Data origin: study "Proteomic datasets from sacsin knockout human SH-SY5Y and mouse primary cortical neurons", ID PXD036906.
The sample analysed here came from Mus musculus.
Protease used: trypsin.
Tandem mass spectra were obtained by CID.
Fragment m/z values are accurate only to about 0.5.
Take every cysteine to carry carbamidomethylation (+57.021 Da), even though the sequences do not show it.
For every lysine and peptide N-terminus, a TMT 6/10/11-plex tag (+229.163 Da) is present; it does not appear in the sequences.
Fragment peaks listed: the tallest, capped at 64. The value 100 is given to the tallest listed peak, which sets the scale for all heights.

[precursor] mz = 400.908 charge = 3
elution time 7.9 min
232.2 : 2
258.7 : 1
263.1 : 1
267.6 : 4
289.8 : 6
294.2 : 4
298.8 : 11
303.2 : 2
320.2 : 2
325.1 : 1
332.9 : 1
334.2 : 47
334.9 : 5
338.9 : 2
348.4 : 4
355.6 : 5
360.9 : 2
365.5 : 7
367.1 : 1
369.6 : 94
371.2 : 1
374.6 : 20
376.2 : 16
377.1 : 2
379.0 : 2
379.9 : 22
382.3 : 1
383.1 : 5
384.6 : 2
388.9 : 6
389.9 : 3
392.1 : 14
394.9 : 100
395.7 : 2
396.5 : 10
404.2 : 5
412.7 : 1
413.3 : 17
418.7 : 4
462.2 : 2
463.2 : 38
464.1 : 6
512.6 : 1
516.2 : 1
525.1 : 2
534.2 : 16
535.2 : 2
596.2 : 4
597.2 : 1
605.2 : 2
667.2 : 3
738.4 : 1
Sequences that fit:
  HASAAASK, very high, 99%
PTMs: only the fixed ones
Matched intensity: 70%
Protein: FMR1-interacting protein NUFIP2 (Nufip2, Q5F2E7)
Protein positions: 323-330
Species: Mus musculus
Neutral mass: 1199.702 Da
Matched peaks:
  376.2 y1
  463.2 y2
  534.2 y3
  267.6 y3(2+)
  596.2 b4
  298.8 b4(2+)
  667.2 b5
  334.2 b5(2+)
  369.6 b6(2+)
  413.3 b7(2+)
  394.9 p-H2O(3+)
  377.1 y1 13C
  464.1 y2 13C
  535.2 y3 13C
  597.2 b4 13C